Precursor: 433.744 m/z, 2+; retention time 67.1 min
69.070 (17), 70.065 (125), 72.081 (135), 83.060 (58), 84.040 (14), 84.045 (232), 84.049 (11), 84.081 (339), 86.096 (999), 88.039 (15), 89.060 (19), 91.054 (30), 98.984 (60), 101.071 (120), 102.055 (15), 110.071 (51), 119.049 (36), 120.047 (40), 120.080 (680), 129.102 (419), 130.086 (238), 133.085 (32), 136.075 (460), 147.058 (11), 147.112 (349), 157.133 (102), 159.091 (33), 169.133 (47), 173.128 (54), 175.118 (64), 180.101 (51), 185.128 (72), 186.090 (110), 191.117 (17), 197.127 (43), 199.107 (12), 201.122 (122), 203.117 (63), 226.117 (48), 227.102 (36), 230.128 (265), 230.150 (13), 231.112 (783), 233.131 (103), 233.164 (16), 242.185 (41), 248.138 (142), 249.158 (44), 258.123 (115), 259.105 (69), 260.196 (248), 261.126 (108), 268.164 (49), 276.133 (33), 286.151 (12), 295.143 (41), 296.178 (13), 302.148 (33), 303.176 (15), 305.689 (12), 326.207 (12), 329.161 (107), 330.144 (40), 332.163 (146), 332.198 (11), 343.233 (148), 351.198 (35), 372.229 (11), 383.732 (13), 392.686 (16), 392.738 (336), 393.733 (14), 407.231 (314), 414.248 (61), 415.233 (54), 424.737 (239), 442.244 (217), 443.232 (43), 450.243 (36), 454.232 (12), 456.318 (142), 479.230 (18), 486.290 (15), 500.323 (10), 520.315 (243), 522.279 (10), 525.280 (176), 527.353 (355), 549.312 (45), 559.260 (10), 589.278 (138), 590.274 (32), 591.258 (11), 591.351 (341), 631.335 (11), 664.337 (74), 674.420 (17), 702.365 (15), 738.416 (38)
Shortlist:
- QFALM[Oxidation]IK: high
Molecular formula: C40H67N9O10S; Monoisotopic mass: 865.4732 Da; Share of listed intensity explained: 63%; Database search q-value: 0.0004; Species: Mytilus edulis; Order not shown by the fragments: none
Ions assigned:
86.096,immonium L/I
120.080,immonium F
129.102,y1-H2O
527.353,y5-CH4SO
147.112,y1
591.351,y5
84.081,immonium K-NH3
407.231,y3
260.196,y2
520.315,y4
424.737,precursor-H2O²⁺
130.086,y1-NH3
84.045,immonium Q-NH3
442.244,b4-H2O
343.233,y3-CH4SO
332.163,int(ALM[Oxidation])
248.138,a2
456.318,y4-CH4SO
589.278,b5-H2O
101.071,a1
258.123,b2-H2O
261.126,int(LM[Oxidation])
329.161,b3-H2O
233.131,int(LM[Oxidation]-CO)
157.133,int(AL-CO)
185.128,int(AL)
259.105,b2-NH3
242.185,y2-H2O
330.144,b3-NH3
738.416,y6
276.133,b2
479.230,int(FALM[Oxidation])
674.420,y6-CH4SO
702.365,b6-H2O
296.178,y5²⁺
332.198,int(FAL)

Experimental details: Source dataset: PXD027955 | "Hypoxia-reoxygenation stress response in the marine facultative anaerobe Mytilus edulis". Sample: Mytilus edulis. Experimental condition: material: digestive gland mitochondria; extract: phosphoprotein enrichment; treatment: normoxic control. enzyme=trypsin. The data come from Q Exactive.